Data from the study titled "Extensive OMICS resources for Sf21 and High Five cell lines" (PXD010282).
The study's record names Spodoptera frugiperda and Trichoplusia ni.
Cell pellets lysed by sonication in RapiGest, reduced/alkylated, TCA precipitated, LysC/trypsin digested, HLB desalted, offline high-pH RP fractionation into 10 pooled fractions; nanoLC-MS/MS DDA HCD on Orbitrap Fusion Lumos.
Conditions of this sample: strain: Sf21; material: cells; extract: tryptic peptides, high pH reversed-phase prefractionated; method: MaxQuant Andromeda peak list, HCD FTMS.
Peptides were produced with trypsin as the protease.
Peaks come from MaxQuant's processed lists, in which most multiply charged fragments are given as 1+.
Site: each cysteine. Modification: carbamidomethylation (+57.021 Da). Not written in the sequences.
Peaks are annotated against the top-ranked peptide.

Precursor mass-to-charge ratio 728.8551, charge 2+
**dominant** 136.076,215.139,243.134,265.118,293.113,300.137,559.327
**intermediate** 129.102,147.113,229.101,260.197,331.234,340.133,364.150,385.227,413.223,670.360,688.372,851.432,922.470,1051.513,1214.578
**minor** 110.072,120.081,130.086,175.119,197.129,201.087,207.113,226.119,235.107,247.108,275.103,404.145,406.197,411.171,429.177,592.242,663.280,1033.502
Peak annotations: 147.113 [y1], 260.197 [y2], 331.234 [y3], 559.327 [y5], 688.372 [y6], 851.432 [y7], 922.470 [y8], 1051.513 [y9], 1214.578 [y10], 243.134 [b2], 406.197 [b3], 129.102 [y1-H2O], 130.086 [y1-NH3], 670.360 [y6-H2O], 1033.502 [y9-H2O], 215.139 [a2], 201.087 [internal EA], 207.113 [internal AY-CO], 229.101 [internal PM], 235.107 [internal AY], 265.118 [internal EY-CO], 275.103 [internal EY-H2O], 293.113 [internal EY], 300.137 [internal PMA], 364.150 [internal YEA], 413.223 [internal PMAL], 429.177 [internal EPMA], 136.076 [immonium Y]
ID: LEYEAYEPMALK, probability 99%
Formula: C67H101N13O21S | Precursor error: +0.1 ppm | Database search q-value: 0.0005 | Measured neutral mass: 1455.696 Da